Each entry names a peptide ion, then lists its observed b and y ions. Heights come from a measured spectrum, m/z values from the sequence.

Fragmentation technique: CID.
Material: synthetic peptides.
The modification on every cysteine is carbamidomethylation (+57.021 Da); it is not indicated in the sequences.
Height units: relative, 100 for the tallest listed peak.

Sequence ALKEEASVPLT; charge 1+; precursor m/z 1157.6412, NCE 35
'828.45': 100 [b8]
'1038.58': 11 [b10]
'642.35': 7 [b6]
'729.38': 3 [b7]
'571.31': 2 [b5]
'973.52': 1 [y9]
'442.27': 1 [b4]
'516.30': 1 [y5]
'925.50': 1 [b9]
'330.20': 1 [y3]
'716.38': 1 [y7]
'587.34': 1 [y6]
'1086.60': 1 [y10]
'845.43': 1 [y8]
'429.27': 1 [y4]

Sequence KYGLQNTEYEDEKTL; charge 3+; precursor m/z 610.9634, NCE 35
'850.39': 100 [b14++]
'851.89': 85 [y14++]
'799.87': 61 [b13++]
'734.36': 43 [y6]
'449.21': 42 [y7++]
'897.42': 41 [y7]
'934.46': 30 [b8]
'467.74': 30 [b8++]
'590.33': 27 [b5]
'671.30': 26 [b11++]
'490.29': 21 [y4]
'549.27': 19 [b9++]
'735.82': 19 [b12++]
'462.27': 18 [b4]
'513.73': 17 [y8++]
'704.37': 16 [b6]
'361.24': 15 [y3]
'805.42': 14 [b7]
'403.21': 10 [b7++]
'605.31': 10 [y5]
'233.15': 7 [y2]
'770.36': 6 [y13++]
'1097.53': 6 [b9]
'1026.46': 6 [y8]
'685.31': 5 [y11++]
'303.16': 3 [y5++]
'292.17': 3 [b2]
'349.19': 3 [b3]
'613.79': 2 [b10++]
'1127.51': 2 [y9]
'1241.55': 1 [y10]
'181.13': 1 [y3++]
'1470.64': 1 [b12]
'1341.60': 1 [b11]
'1226.57': 1 [b10]
'621.28': 1 [y10++]

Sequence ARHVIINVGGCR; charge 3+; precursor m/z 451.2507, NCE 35
'444.74': 100 [y8++]
'402.75': 34 [b7++]
'577.36': 13 [b5]
'345.72': 12 [b6++]
'662.30': 11 [y6]
'388.20': 8 [y7++]
'548.26': 8 [y5]
'289.18': 7 [b5++]
'464.27': 6 [b4]
'392.17': 6 [y3]
'480.79': 5 [b9++]
'690.44': 4 [b6]
'175.12': 4 [y1]
'775.39': 4 [y7]
'228.15': 4 [b2]
'365.20': 3 [b3]
'562.80': 3 [y10++]
'804.48': 3 [b7]
'589.32': 2 [b11++]
'494.27': 2 [y9++]
'335.15': 1 [y2]
'183.11': 1 [b3++]
'232.64': 1 [b4++]
'509.30': 1 [b10++]
'225.10': 1 [y4++]
'888.47': 1 [y8]
'196.59': 1 [y3++]
'449.19': 1 [y4]
'168.08': 1 [y2++]
'903.55': 1 [b8]

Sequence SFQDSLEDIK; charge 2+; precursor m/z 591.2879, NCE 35
'474.24': 100 [y8++]
'947.47': 89 [y8]
'819.41': 77 [y7]
'504.27': 25 [y4]
'704.38': 23 [y6]
'235.11': 22 [b2]
'1035.46': 20 [b9]
'375.22': 20 [y3]
'260.20': 15 [y2]
'922.38': 15 [b8]
'617.35': 13 [y5]
'478.19': 12 [b4]
'807.35': 10 [b7]
'363.17': 9 [b3]
'678.31': 9 [b6]
'565.23': 8 [b5]
'547.77': 8 [y9++]
'352.69': 1 [y6++]
'410.21': 1 [y7++]
'309.18': 1 [y5++]

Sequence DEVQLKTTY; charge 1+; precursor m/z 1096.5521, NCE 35
'814.43': 100 [b7]
'585.29': 81 [b5]
'915.48': 56 [b8]
'512.27': 35 [y4]
'625.36': 24 [y5]
'472.20': 23 [b4]
'981.53': 20 [y8]
'852.48': 19 [y7]
'713.38': 13 [b6]
'344.15': 13 [b3]
'753.41': 9 [y6]
'384.18': 1 [y3]

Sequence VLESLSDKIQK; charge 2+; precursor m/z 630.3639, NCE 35
'524.29': 100 [y9++]
'718.41': 82 [y6]
'918.53': 73 [y8]
'580.83': 59 [y10++]
'1047.57': 59 [y9]
'516.35': 52 [y4]
'1113.61': 34 [b10]
'985.56': 31 [b9]
'831.49': 29 [y7]
'459.77': 25 [y8++]
'213.16': 19 [b2]
'744.38': 17 [b7]
'388.26': 14 [y3]
'872.47': 12 [b8]
'542.32': 11 [b5]
'429.23': 9 [b4]
'342.20': 8 [b3]
'275.17': 6 [y2]
'557.31': 4 [b10++]
'1160.65': 2 [y10]
'416.25': 1 [y7++]
'493.28': 1 [b9++]
'316.19': 1 [y5++]
'359.71': 1 [y6++]